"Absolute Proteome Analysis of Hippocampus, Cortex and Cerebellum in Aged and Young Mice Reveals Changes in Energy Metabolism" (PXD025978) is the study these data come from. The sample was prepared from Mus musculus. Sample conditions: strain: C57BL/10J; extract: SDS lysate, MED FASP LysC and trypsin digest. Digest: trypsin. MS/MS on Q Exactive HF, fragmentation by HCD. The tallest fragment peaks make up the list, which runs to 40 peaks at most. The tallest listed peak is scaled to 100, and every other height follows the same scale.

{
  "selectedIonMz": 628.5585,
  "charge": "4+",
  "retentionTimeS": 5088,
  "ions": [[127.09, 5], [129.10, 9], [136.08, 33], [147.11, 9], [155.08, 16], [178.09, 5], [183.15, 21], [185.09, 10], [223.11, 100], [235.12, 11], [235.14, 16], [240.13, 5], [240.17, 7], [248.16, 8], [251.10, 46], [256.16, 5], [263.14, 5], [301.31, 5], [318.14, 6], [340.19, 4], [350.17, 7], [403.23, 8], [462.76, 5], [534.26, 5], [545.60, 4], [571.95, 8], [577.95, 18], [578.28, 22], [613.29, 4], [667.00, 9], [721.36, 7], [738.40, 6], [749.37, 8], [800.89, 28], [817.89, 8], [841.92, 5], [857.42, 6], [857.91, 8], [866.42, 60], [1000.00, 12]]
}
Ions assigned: 147.11 y1 +K, 248.16 y2 +T, 749.37 y12 2+, 817.89 y13 2+ +H, 545.60 y13 3+, 866.42 y14 2+ +P, 577.95 y14 3+, 1000.00 y17 2+ +GPI, 667.00 y17 3+, 721.36 y18 3+ +Y, 251.10 b2 +SY, 350.17 b3 +V, 129.10 y1-H2O, 857.42 y14-H2O 2+, 857.91 y14-NH3 2+, 223.11 a2, 127.09 GP-CO internal, 155.08 GP internal, 235.12 PH internal, 235.14 YV-CO internal, 263.14 YV internal, 318.14 YGP internal, 136.08 Y immonium, 578.28 y14 3+ 13C
Candidates, best first:
  SYVYGPIPHTFDRDWVAMQTK - 90%
Molecular formula: C116H167N29O32S
Monoisotopic mass: 2510.2053 Da
Precursor error: -0.1 ppm
Explained intensity: 77%
Bonds covered: 8 of 20
From protein: Cytochrome c oxidase subunit 4 isoform 1, mitochondrial (Cox4i1, P19783)
Position in protein: 123-143
Observed mass: 2510.205 Da